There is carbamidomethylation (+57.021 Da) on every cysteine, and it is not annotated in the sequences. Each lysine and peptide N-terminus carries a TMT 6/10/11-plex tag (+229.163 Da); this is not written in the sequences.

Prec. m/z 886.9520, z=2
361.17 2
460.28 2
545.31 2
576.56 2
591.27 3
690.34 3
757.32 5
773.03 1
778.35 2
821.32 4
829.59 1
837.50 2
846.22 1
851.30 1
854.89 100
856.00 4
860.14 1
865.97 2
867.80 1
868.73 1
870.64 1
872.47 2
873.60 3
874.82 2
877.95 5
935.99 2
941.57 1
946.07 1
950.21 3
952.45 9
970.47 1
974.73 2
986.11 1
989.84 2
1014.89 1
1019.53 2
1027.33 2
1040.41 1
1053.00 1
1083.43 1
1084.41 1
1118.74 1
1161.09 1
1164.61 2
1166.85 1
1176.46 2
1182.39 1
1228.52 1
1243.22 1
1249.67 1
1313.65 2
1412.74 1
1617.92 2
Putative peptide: MVMVFDM[+15.9949]EGLSLR - confident, 99%
Cleavages seen: 6 of 12; Protein match: SEC14-like protein 4 (Sec14l4, Q8R0F9); Location: 149-161; Order taken from the database: V2-M3, M7-E8, G9-R13
Fragment ions:
- 361.17: b1+
- 545.31: y5+
- 591.27: b3+
- 690.34: b4+
- 821.32: y7+
- 837.50: b5+
- 877.95: precursor-H2O++
- 952.45: b6+

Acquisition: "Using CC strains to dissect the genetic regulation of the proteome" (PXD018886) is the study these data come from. organism=Mus musculus. Sample conditions: material: liver; strain: Collaborative Cross inbred strains (mixed); mixed: 10 Collaborative Cross mice of both sexes plus pooled reference channel. Enzymatic digestion was performed using trypsin. Acquisition: CID on Orbitrap Fusion Lumos. Fragment tolerance: 0.5 m/z.